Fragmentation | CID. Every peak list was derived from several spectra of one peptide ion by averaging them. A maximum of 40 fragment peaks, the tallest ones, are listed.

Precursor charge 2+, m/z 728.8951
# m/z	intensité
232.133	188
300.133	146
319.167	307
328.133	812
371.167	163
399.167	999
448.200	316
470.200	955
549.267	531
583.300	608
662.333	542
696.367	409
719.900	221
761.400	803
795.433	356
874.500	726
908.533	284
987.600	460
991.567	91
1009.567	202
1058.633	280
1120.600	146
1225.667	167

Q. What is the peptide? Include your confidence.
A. C[+39.9949]LAAALIVLTESGR
Probability correct: 99%

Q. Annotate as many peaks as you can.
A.
y2 232.13
a3 300.13
y3 319.17
b3 328.13
a4 371.17
b4 399.17
y4 448.20
b5 470.20
y5 549.27
b6 583.30
y6 662.33
b7 696.37
p-H2O++ 719.90
y7 761.40
b8 795.43
y8 874.50
b9 908.53
y9 987.60
b10-H2O 991.57
b10 1009.57
y10 1058.63
b11-H2O 1120.60
b12 1225.67

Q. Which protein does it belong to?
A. Pyruvate kinase PKM (Pkm, P11980), residues 423 to 436.